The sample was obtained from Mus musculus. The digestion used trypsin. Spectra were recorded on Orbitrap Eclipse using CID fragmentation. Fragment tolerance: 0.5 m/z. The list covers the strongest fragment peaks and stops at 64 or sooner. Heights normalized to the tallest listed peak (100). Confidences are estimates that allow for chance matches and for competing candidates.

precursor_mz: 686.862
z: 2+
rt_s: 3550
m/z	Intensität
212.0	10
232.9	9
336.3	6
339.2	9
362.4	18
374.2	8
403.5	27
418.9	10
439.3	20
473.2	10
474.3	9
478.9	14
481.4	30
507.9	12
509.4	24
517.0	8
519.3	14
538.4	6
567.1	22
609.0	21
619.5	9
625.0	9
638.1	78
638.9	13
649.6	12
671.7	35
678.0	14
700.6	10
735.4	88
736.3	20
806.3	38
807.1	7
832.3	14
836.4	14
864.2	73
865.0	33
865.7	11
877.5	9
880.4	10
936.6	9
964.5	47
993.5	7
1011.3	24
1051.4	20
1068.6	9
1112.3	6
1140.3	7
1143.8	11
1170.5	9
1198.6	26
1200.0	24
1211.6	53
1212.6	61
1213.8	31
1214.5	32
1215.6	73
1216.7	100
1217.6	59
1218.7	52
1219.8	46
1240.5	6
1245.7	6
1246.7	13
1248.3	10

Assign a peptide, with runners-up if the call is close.
(+304.21)-GFPEAASSFR (confidence 0.99)

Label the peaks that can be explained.
567.1 is y5, 638.1 is y6, 864.2 is y8, 1011.3 is y9, 509.4 is b2, 735.4 is b4, 806.3 is b5, 877.5 is b6, 964.5 is b7, 1051.4 is b8, 1198.6 is b9, 993.5 is y9-H2O, 481.4 is a2, 678.0 is precursor-H2O++, 736.3 is b4 13C

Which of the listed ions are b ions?
b2, b4, b5, b6, b7, b8 and b9.

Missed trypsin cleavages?
Missed cleavages: none.

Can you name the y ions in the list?
y5, y6, y8 and y9.